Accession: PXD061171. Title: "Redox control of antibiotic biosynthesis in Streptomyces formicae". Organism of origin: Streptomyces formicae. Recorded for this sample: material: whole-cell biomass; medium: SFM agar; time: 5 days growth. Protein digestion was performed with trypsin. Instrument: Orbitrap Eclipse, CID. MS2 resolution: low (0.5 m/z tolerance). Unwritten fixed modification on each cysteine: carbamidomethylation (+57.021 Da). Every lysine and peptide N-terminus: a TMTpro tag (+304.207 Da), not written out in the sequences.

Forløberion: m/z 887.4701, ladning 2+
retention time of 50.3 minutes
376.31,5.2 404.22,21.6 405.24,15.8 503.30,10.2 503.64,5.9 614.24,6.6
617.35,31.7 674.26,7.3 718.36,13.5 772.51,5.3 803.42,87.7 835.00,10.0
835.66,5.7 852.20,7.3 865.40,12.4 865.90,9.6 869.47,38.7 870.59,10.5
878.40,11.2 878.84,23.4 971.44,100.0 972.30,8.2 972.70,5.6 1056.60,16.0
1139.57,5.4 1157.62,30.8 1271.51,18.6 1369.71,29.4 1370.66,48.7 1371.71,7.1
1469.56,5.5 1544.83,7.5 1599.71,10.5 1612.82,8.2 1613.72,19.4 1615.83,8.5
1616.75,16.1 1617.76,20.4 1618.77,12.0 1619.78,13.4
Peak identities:
376.31	a1
404.22	b1
503.30	b2
617.35	b3 or y5
674.26	b4
718.36	y6
803.42	b5
878.40	precursor-H2O^2+
971.44	y9
972.30	y9 isotope
1056.60	b8
1157.62	b9 or y11
1271.51	y12
1369.71	b11
1370.66	y13
1371.71	y13 isotope
1599.71	b13
Leading candidate: VVNGEPGVTPDTER
Posterior probability: 99%
Modifications: only the fixed ones
Calculated monoisotopic mass: 1772.9229 Da
Matched intensity: 63%
Neutral mass: 1772.926 Da
Order not fixed by the main ion series: N3-G4, P6-V8, T9-D11, T12-E13